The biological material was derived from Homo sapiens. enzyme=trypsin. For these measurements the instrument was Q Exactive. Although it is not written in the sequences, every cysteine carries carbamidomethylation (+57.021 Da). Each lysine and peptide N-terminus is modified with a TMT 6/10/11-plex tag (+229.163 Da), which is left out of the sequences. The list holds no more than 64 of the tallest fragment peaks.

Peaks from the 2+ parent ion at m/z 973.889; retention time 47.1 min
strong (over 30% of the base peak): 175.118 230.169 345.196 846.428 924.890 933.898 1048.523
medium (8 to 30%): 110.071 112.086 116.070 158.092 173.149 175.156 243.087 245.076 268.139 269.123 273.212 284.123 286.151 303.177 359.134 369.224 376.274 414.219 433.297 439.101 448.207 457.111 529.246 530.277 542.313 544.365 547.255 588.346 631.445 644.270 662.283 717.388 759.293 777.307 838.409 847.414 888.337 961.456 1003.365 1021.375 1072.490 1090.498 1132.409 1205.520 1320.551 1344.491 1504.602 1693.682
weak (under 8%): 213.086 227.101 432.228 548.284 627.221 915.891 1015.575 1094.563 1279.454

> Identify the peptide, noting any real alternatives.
{"DS[Phospho]DDDEDEETAIQR": "firm"}

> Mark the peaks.
112.086 immonium R-NH3
158.092 y1-NH3
175.118 y1
230.169 cleaved tag
245.076 internal-DE
286.151 y2-NH3
303.177 y2
345.196 b1
414.219 b2-H3PO4
529.246 b3-H3PO4
588.346 y5
627.221 b3
644.270 b4-H3PO4
717.388 y6
759.293 b5-H3PO4
846.428 y7
888.337 b6-H3PO4
924.890 p-H3PO4^2+
961.456 y8
1003.365 b7-H3PO4
1072.490 y9-H2O
1090.498 y9
1132.409 b8-H3PO4
1205.520 y10
1320.551 y11
1504.602 y13-H3PO4